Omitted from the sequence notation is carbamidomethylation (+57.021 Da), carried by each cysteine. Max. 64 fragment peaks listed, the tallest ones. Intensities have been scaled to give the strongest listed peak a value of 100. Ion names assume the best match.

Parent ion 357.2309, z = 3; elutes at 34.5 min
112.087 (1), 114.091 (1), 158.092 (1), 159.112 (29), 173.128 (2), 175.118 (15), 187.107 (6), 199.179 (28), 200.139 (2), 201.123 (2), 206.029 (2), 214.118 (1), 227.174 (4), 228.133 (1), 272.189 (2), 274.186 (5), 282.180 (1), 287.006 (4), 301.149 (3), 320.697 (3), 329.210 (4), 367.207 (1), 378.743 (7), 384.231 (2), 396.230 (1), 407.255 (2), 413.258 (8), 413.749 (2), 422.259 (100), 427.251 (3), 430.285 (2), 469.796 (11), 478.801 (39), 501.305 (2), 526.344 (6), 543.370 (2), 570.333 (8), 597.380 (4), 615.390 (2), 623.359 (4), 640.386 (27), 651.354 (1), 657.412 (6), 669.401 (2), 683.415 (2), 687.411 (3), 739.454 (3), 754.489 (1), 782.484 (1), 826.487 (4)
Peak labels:
  112.087 imm R-NH3
  158.092 y_1-NH3
  159.112 internal SV-CO
  173.128 internal LS-CO
  175.118 y_1
  187.107 internal SV
  199.179 a_2
  200.139 internal NI-CO
  201.123 internal LS
  214.118 internal VN
  227.174 b_2
  228.133 internal NI
  272.189 y_4^2+
  274.186 y_2
  301.149 internal SVN
  320.697 y_5-NH3^2+
  329.210 y_5^2+
  378.743 y_6^2+
  384.231 internal NIR
  413.258 y_3-NH3
  413.749 y_7-NH3^2+
  422.259 y_7^2+
  430.285 y_3
  469.796 y_8-H2O^2+
  478.801 y_8^2+
  526.344 y_4-NH3
  543.370 y_4
  640.386 y_5-NH3
  657.412 y_5
  739.454 y_6-NH3
  826.487 y_7-NH3
Ranking: {"LLSVNIRVR": "99%"}
Modified residues: none | Molecular formula: C47H88N16O12 | Precursor error: -5.5 ppm | Matched intensity: 88% | Bond coverage: 8 of 8 | Protein match: Bifunctional glutamate/proline--tRNA ligase (EPRS1, P07814) | Residues: 1334-1342 | Measured neutral mass: 1068.671 Da | Order taken from the database: none

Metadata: The sample was obtained from Homo sapiens. The digesting enzyme was trypsin. Fragmentation was done with HCD.